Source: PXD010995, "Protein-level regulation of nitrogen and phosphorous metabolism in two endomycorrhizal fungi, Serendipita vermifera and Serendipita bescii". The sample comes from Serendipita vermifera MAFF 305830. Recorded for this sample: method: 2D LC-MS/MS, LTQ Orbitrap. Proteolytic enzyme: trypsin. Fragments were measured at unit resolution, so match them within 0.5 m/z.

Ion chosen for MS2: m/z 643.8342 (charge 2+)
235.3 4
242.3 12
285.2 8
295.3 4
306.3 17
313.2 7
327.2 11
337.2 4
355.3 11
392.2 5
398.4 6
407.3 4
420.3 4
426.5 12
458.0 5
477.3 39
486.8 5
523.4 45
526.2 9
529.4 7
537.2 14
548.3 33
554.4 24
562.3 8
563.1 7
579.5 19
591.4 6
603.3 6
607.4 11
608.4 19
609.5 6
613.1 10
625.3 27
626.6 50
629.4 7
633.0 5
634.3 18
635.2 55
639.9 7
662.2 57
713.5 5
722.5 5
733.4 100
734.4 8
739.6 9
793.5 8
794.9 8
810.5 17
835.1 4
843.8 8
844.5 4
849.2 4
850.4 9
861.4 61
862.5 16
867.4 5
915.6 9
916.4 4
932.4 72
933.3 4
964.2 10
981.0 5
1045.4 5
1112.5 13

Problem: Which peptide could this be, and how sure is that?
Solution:
1. AGIIAQANAGNMR: 99%

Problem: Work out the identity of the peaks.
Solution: 242.3: b3 | 306.3: y2 | 327.2: a4 | 337.2: b4-H2O | 355.3: b4 | 398.4: a5 | 420.3: y3 | 426.5: b5 | 477.3: y4 | 523.4: y10 2+ | 537.2: b6-NH3 | 548.3: y5 | 554.4: b6 | 607.4: b7-H2O | 608.4: b7-NH3 or y12 2+ | 625.3: b7 | 635.2: precursor-H2O 2+ | 662.2: y6 | 722.5: b8-NH3 | 733.4: y7 | 734.4: y7 isotope | 739.6: b8 | 793.5: b9-NH3 | 810.5: b9 | 850.4: b10-NH3 | 861.4: y8 | 862.5: y8 isotope | 867.4: b10 | 915.6: y9-NH3 | 916.4: y9-NH3 isotope | 932.4: y9 | 933.3: y9 isotope | 1112.5: b12